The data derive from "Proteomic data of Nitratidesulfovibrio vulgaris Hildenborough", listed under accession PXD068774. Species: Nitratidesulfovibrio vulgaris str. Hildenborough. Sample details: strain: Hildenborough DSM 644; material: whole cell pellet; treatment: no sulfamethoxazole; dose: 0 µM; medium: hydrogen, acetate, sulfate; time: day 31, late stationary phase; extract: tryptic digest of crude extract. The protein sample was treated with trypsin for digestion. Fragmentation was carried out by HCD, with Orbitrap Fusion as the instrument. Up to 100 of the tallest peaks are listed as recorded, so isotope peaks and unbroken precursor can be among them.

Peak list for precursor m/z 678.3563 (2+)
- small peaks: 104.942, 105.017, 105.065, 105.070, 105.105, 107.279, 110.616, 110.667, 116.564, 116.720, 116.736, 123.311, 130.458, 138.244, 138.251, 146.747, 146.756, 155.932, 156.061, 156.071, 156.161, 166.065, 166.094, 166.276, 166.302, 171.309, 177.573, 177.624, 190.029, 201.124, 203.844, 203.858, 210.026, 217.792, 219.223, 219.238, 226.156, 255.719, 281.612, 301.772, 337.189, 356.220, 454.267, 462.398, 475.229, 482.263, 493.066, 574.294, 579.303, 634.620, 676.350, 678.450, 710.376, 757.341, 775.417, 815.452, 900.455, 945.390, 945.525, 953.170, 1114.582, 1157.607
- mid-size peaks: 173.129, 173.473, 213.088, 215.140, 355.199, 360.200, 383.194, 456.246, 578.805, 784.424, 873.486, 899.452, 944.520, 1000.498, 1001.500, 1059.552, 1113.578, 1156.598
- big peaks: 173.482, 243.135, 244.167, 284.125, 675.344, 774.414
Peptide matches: {"IEITDGASIPDPK": 0.99}
Modified residues: none; Precursor mass error: +0.0 ppm; Share of listed intensity explained: 30%; From protein: Putative glutamine transport system permease protein GlnP (DVU_1237, Q72CP6); Neutral mass: 1354.698 Da; Order taken from the database: I1-E2, G6-I9, P10-D11, P12-K13
What each peak is: 215.140 = a2, 226.156 = y2-H2O, 243.135 = b2, 244.167 = y2, 355.199 = y7-H2O(2+), 356.220 = b3, 456.246 = y4, 710.376 = y7-NH3, 784.424 = y8, 899.452 = y9, 900.455 = y9 M+1, 1000.498 = y10, 1001.500 = y10 M+1, 1113.578 = y11, 1114.582 = y11 M+1